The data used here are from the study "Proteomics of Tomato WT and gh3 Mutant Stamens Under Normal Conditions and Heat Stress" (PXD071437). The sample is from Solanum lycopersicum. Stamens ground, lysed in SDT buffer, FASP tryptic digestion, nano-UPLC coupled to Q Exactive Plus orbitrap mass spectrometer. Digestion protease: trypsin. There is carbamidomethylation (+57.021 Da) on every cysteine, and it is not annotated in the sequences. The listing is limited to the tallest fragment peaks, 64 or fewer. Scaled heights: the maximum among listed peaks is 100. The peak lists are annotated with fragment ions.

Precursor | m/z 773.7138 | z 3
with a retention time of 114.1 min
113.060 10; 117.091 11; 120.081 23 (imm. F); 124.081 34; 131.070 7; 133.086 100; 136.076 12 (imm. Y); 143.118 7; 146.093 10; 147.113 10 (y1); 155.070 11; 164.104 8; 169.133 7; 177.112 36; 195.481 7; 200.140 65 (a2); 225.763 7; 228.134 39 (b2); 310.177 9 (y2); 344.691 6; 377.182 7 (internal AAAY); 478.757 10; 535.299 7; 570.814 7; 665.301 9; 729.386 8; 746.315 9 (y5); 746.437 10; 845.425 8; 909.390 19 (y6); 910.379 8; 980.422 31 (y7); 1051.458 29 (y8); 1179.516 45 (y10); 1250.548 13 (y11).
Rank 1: NILETSGAVAIAGAAAYCEFYK (0.90)
Precursor error: -2.5 ppm
Bond coverage: 9 of 21
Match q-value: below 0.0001
Species: Solanum lycopersicum
Residues the ladder does not order: N1-I2, L3-I11, G13-A14, C18-F20